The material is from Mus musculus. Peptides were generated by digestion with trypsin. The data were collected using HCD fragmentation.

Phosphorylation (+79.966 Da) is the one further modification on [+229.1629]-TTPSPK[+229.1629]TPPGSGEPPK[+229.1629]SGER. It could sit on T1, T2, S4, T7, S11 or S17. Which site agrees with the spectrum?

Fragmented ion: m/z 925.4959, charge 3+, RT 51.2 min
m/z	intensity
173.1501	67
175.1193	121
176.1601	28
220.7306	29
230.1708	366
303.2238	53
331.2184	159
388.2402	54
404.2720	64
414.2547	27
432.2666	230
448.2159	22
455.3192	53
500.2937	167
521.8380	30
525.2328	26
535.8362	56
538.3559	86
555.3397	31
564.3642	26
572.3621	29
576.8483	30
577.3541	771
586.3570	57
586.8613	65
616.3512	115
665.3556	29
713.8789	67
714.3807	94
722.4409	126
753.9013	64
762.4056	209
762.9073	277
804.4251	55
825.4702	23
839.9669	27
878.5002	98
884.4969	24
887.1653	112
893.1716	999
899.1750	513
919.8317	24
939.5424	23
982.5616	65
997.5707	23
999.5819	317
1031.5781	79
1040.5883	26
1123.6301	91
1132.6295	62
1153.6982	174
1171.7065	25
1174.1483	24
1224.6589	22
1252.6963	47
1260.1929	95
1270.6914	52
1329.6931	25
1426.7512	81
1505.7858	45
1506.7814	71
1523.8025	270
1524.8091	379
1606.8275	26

The modified site is T7, giving [+229.1629]-TTPSPK[+229.1629]T[+79.9663]PPGSGEPPK[+229.1629]SGER. Localization to T7 is in line with b6++ at 535.8362 and b4 at 616.3512; localization to S4 is not. Compatible with y13++ at 762.4056, y12 at 1426.7512 and y13 at 1523.8025: T7. Not compatible: S11. Placement on T7 fits b2 at 432.2666, b6++ at 535.8362 and b4 at 616.3512; placement on T2 does not.

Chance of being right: 99%
Assignments:
175.12 → y1
230.17 → whole tag
303.22 → a1
331.22 → b1
404.27 → a2
414.25 → b2-H2O
432.27 → b2
448.22 → y4
455.32 → PK[+229.1629] internal
500.29 → y7++
525.23 → PPGSGE internal
535.84 → b6++
577.35 → b7-H3PO4++
616.35 → b4
665.36 → y11++
713.88 → y12++
714.38 → y12++ isotope
762.41 → y13++
762.91 → y13++ isotope
825.47 → PPK[+229.1629]SGE internal
982.56 → y7-NH3
999.58 → y7
1153.70 → b7-H3PO4
1329.69 → y11
1426.75 → y12
1505.79 → y13-H2O
1506.78 → y13-NH3
1523.80 → y13
1524.81 → y13 isotope
1606.83 → y14-H3PO4